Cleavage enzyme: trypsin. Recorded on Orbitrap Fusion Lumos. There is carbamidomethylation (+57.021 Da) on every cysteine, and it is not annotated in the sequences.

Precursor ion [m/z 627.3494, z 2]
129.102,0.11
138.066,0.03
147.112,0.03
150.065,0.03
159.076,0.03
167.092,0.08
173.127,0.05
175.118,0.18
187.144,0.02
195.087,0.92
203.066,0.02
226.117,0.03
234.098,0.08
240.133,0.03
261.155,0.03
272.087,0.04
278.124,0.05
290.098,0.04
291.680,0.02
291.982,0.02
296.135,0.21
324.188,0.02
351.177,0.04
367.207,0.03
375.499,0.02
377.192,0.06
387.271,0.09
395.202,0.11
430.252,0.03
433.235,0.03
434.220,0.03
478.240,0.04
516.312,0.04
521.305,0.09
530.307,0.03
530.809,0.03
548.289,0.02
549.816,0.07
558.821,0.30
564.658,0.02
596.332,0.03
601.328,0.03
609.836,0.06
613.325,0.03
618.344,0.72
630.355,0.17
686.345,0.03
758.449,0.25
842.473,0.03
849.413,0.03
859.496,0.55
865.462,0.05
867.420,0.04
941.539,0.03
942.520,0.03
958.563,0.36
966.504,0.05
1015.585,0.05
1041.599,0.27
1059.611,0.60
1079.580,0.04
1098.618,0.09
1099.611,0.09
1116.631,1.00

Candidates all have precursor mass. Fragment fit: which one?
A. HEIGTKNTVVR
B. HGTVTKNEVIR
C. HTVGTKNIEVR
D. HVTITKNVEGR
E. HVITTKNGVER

Candidate B. Matched b and y fragment ions: 4 for A, 18 for B, 11 for C, 4 for D and 4 for E.

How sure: 99%
Assigned peaks: 159.076 (internal-GT), 167.092 (a2), 175.118 (y1), 195.087 (b2), 278.124 (b3-H2O), 296.135 (b3), 367.207 (a4), 377.192 (b4-H2O), 387.271 (y3), 395.202 (b4), 430.252 (y7²⁺), 434.220 (b8²⁺), 478.240 (b5-H2O), 516.312 (y4), 521.305 (y9-H2O²⁺), 530.307 (y9²⁺), 530.809 (y9²⁺ iso1), 549.816 (y10-H2O²⁺), 558.821 (y10²⁺), 613.325 (y5-NH3), 618.344 (prec-H2O²⁺), 630.355 (y5), 758.449 (y6), 842.473 (y7-NH3), 849.413 (b8-H2O), 859.496 (y7), 941.539 (y8-NH3), 958.563 (y8), 966.504 (b9), 1041.599 (y9-H2O), 1059.611 (y9), 1079.580 (b10), 1098.618 (y10-H2O), 1099.611 (y10-NH3), 1116.631 (y10)